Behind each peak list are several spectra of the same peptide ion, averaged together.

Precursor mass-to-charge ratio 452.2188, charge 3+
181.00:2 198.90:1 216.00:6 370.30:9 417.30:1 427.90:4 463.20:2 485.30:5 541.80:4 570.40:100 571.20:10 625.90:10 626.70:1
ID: SQGLDDYIC(+57.02)KR
Chance of being right: 99%
Calculated monoisotopic mass: 1353.6347 Da
Backbone bonds with an ion: 6 of 10
Species: Escherichia coli
Fragment matches:
181.00 2 unassigned
198.90 1 unassigned
216.00 6 b2
370.30 9 y5++
417.30 1 unassigned
427.90 4 y6++
463.20 2 y3
485.30 5 y7++
541.80 4 y8++
570.40 100 y9++
571.20 10 unassigned
625.90 10 unassigned
626.70 1 unassigned

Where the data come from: The biological source of the sample is Escherichia coli. Dissociation method: CID. Low-resolution MS/MS; allow 0.5 m/z on fragment masses.